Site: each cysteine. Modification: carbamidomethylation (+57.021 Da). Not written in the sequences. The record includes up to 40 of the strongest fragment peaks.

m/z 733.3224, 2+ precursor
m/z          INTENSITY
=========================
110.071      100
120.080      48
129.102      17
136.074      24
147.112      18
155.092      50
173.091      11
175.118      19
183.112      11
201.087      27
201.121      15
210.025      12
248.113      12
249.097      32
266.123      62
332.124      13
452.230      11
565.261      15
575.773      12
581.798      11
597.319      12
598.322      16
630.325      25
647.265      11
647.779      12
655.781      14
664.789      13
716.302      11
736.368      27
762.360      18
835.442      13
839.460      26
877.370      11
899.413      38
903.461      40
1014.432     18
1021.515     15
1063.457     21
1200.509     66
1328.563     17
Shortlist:
#1 HQWDYFYNRH (99%)
Monoisotopic mass: 1464.6323 Da; Precursor mass error: -1.4 ppm
Matched peaks: H immonium at 110.071, F immonium at 120.080, Y immonium at 136.074, b2-H2O at 248.113, b2-NH3 at 249.097, b2 at 266.123, b9-NH3 2+ at 647.265, b9 2+ at 655.781, y9 2+ at 664.789, b6 at 877.370, y6 at 899.413, y7 at 1014.432, y8 at 1200.509, y9 at 1328.563

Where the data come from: Recorded for this sample: organism: bacterioplankton community (unclassified bacteria); material: seawater, 0.2-3 µm filter fraction (free-living bacteria); setting: coastal North Sea, 1 m depth, spring phytoplankton bloom; time: sampling day 7; time of day: 9 pm (late); fraction: gel slice 19. Protease for the digest: trypsin. The spectra come from Q Exactive, and fragmentation was by HCD.